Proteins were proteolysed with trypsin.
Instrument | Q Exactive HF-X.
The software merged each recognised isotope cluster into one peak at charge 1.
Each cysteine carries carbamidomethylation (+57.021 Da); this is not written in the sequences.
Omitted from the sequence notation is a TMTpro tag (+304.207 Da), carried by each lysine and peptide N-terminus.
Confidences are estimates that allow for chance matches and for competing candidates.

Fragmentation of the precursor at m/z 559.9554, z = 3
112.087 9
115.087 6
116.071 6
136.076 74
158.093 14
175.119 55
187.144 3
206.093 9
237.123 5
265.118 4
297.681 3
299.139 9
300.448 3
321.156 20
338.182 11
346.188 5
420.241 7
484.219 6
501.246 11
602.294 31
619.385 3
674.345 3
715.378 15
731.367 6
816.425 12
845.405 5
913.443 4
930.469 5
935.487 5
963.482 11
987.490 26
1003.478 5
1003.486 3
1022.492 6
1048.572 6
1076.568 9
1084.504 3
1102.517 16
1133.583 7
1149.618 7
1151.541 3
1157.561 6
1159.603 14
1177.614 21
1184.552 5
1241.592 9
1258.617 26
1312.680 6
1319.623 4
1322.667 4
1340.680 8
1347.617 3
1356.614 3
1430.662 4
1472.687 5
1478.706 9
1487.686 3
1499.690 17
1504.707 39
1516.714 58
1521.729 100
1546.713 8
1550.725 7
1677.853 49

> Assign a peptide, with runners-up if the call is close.
DRDGNTLTYYR
Certainty: 0.99

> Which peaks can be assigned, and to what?
112.087 Imm-R-NH3, 136.076 Imm-Y, 158.093 y1-NH3+, 175.119 y1+, 237.123 TY-CO internal, 265.118 TY internal, 321.156 y2-NH3+, 338.182 y2+, 346.188 b3++, 420.241 b1+, 484.219 y3-NH3+, 501.246 y3+, 602.294 y4+, 674.345 b3-NH3+, 715.378 y5+, 731.367 b4-NH3+, 816.425 y6+, 845.405 b5-NH3+, 913.443 y7-NH3+, 930.469 y7+, 935.487 a6+, 963.482 b6+, 987.490 y8+, 1048.572 a7+, 1076.568 b7+, 1084.504 y9-H2O+, 1102.517 y9+, 1149.618 a8+, 1159.603 b8-H2O+, 1177.614 b8+, 1241.592 y10-NH3+, 1258.617 y10+, 1312.680 a9+, 1322.667 b9-H2O+, 1340.680 b9+, 1677.853 precursor+

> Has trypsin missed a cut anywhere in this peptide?
The peptide has 1, after R2.

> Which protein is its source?
Complement component C9 (C9, P02748), residues 184 to 194.